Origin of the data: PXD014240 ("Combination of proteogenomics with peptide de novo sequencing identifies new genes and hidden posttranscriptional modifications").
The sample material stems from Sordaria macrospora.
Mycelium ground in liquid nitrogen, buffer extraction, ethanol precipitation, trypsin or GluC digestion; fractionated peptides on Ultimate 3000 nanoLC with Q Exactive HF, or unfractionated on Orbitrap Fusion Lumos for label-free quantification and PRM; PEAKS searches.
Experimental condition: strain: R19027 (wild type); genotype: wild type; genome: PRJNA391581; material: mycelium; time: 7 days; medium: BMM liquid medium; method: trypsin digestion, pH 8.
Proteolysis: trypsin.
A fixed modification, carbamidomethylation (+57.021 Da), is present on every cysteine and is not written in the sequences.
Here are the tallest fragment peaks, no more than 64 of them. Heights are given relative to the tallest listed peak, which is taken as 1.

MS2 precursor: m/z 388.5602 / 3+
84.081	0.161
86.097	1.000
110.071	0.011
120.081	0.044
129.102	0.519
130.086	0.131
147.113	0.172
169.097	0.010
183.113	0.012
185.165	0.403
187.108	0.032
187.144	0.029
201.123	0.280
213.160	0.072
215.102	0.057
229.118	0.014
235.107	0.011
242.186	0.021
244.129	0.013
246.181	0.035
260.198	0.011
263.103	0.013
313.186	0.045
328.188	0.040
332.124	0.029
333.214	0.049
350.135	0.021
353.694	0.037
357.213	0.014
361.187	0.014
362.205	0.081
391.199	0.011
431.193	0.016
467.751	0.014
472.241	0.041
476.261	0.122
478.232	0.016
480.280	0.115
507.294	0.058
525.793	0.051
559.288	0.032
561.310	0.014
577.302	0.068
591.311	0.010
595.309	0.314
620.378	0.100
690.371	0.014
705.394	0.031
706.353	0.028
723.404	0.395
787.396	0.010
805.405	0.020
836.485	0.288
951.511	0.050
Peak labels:
84.081  K-NH3 immonium
86.097  L/I immonium
120.081  F immonium
129.102  y1-H2O
130.086  y1-NH3
147.113  y1
169.097  internal SV-H2O
185.165  a2
187.108  internal SV
201.123  internal DI-CO
213.160  b2
215.102  internal VD
229.118  internal DI
235.107  internal FS
242.186  internal IK
244.129  internal KD
246.181  y2
263.103  internal DF
328.188  b3
332.124  internal DFS-H2O
333.214  y3
350.135  internal DFS
353.694  y6-NH3^2+
357.213  internal DIK
362.205  y6^2+
391.199  internal KDF
467.751  y8-NH3^2+
472.241  internal DIKD
476.261  y8^2+
478.232  internal KDFS
480.280  y4
525.793  y9^2+
577.302  y5-H2O
595.309  y5
705.394  y6-H2O
723.404  y6
836.485  y7
951.511  y8
Putative peptide: LVDIKDFSVK, probability 99%
Modified residues: none; Molecular formula: C54H90N12O16; Matched intensity: 92%; Bond coverage: 9 of 9; Source protein: 1,3-beta-glucanosyltransferase (SMACR_06772, A0A8S8ZPZ2); Residues: 394-403; Taxon: Sordaria macrospora; Neutral mass: 1162.659 Da; Stretches of unproven order: none